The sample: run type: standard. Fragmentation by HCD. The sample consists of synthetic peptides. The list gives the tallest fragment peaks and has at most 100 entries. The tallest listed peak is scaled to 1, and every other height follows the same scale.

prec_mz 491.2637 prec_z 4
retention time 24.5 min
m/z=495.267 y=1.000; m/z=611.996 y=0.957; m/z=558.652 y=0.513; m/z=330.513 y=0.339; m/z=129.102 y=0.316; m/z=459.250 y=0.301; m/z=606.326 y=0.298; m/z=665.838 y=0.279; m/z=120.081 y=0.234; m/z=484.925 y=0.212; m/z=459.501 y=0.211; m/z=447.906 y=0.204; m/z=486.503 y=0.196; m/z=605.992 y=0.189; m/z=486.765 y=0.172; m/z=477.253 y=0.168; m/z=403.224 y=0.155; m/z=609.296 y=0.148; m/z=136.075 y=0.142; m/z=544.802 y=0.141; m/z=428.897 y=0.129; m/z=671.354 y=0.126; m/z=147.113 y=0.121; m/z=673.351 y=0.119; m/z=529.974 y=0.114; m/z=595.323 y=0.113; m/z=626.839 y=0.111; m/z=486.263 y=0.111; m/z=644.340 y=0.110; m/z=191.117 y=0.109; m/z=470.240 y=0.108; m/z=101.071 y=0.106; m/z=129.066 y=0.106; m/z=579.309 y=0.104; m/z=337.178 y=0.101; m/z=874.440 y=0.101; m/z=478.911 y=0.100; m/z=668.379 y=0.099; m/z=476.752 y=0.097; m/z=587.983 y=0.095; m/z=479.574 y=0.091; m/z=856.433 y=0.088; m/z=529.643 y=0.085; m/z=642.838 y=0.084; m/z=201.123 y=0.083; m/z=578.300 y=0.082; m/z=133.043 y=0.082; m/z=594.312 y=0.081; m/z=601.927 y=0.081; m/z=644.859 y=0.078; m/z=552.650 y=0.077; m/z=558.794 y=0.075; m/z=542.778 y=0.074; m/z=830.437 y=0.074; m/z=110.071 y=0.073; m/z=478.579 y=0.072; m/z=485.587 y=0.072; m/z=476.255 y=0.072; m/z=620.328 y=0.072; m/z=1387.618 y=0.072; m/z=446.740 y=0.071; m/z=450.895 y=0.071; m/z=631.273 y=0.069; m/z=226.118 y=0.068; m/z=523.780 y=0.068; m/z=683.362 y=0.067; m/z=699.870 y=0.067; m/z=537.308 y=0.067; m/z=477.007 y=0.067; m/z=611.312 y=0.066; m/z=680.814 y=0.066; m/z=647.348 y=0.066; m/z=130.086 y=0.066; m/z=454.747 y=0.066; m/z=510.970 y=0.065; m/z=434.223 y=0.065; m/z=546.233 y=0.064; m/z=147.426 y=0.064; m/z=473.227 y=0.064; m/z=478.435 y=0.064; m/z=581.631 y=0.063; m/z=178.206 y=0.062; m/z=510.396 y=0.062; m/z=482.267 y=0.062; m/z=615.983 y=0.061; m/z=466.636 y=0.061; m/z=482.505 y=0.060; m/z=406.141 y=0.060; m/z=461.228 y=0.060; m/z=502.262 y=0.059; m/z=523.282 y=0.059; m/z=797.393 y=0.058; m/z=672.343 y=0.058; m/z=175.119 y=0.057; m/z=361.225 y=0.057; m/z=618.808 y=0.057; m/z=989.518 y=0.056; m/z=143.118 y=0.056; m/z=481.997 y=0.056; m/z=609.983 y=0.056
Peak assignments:
ion	m/z
y1 +R	175.12
y6	668.38
y7 2+ +H	403.22
y8 2+ +S	446.74
y9 +P	989.52
y9 2+	495.27
y9 3+	330.51
y10 2+ +V	544.80
y11 2+ +T	595.32
y12 2+ +V	644.86
y15 3+ +GLK	529.64
y16 3+ +S	558.65
y17 3+ +C[Carbamidomethyl]	612.00
y17 4+	459.25
y18 4+ +A	477.01
b2 +GA	129.07
b6	546.23
b9 +KVT	874.44
y9-H2O 2+	486.26
b9-H2O	856.43
a2	101.07
precursor-H2O 4+	486.77
imm(H)	110.07
imm(C(cam))	133.04
y17 4+ 13C	459.50
y15 3+ 13C	529.97
Peptide candidates:
  GAC[Carbamidomethyl]SGLKVTVPSHTVHGVR	confident, 99%
Elemental formula: C83H140N28O25S; Theoretical neutral mass: 1961.0265 Da; Share of listed intensity explained: 42%; Measured neutral mass: 1961.026 Da